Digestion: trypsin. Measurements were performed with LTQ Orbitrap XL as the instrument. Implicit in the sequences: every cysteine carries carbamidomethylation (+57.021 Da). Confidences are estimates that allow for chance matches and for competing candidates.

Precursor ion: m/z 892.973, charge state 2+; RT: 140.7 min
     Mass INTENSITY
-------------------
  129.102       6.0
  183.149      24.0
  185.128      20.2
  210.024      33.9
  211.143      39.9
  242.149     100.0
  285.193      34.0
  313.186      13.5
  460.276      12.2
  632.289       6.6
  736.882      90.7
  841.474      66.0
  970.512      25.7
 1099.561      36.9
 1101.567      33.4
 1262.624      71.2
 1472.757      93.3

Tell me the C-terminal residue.
Lysine, K.

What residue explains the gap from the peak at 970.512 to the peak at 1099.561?
The residue mass of glutamate (E) is 129.043, which matches the gap of 129.049.

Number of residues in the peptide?
17 residues long.

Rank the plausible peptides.
LAGAPLYEEPNAVAIEK
Probability correct: 0.99
Alternative assignments: none found

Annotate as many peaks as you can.
b3 242.149, y13 1472.757, y13^2+ 736.882, y11 1262.624, y8 841.474, internal PL 211.143, y10 1099.561, a4 285.193, y9 970.512, internal PL-CO 183.149, b2 185.128, b4 313.186, y4 460.276, internal PLYEE 632.289, y1-H2O 129.102